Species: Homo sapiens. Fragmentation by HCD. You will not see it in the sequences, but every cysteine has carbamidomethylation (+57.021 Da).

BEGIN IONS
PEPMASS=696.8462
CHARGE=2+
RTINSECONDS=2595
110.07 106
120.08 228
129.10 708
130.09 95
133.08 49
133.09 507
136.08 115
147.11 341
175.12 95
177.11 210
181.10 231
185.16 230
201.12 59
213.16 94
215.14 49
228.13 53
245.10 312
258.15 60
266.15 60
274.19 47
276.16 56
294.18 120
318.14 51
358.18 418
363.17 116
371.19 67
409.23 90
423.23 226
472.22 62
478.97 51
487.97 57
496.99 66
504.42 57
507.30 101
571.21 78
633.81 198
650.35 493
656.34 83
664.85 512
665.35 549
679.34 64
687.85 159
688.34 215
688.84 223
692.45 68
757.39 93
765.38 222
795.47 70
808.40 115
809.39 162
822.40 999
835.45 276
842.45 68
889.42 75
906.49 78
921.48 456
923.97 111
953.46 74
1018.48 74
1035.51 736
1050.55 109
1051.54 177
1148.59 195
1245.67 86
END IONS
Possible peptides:
1. M[+15.9949]PINVGDGGLFEK (near certain, 99%)
Modified residues: oxidation on M1; Molecular formula: C61H97N15O20S; Monoisotopic mass: 1391.6755 Da; Source protein: Ciliary neurotrophic factor (CNTF, P26441); Position in protein: 142-154; Order taken from the database: G8-L10
Fragment ions: [(147.11, "y1"), (276.16, "y2"), (423.23, "y3"), (650.35, "y6"), (765.38, "y7"), (822.40, "y8"), (921.48, "y9"), (1035.51, "y10"), (1148.59, "y11"), (1245.67, "y12"), (245.10, "b2"), (358.18, "b3"), (472.22, "b4"), (129.10, "y1-H2O"), (130.09, "y1-NH3"), (258.15, "y2-H2O"), (1018.48, "y10-NH3"), (181.10, "b2-CH4SO"), (294.18, "b3-CH4SO"), (507.30, "b5-CH4SO"), (679.34, "b7-CH4SO"), (953.46, "b10-NH3"), (664.85, "parent-CH4SO 2+"), (687.85, "parent-H2O 2+"), (688.34, "parent-NH3 2+"), (228.13, "int. IN"), (120.08, "F immonium"), (665.35, "parent-CH4SO 2+ isotope"), (688.84, "parent-NH3 2+ isotope")]